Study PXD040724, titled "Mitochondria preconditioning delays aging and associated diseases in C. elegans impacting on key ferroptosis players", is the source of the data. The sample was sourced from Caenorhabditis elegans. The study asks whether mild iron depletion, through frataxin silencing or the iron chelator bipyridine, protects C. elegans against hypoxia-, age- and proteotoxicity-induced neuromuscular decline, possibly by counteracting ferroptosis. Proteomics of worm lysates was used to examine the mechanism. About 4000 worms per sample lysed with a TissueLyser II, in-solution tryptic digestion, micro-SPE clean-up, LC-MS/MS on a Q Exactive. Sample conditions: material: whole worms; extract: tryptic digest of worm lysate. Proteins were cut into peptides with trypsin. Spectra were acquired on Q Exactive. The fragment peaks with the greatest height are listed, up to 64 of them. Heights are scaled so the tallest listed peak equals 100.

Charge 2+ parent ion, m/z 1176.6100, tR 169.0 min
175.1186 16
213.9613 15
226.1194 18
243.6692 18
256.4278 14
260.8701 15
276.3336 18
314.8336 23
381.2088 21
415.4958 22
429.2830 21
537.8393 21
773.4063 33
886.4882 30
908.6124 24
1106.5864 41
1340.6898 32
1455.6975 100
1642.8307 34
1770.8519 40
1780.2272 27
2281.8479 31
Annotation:
175.1186: y1 +R
773.4063: y7
886.4882: y8 +L
1106.5864: y10 +GY
1340.6898: y12 +SF
1455.6975: y13 +D
1770.8519: y16 +ESV
Rank 1: AILNGIESVDSFGYLGEDAIIR
Estimated confidence: 90%
Not ruled out: none close
Modifications: none; Theoretical neutral mass: 2351.2009 Da; Precursor error: +1.9 ppm; Matched intensity: 48%; Cleavages seen: 7 of 21; Protein match: Ubiquitin fusion degradation protein 3 homolog (ufd-3, G5EES6); Taxon: Caenorhabditis elegans; Observed mass: 2351.205 Da; Residues the ladder does not order: A1-I6, E7-V9, S11-F12, G13-Y14, G16-I21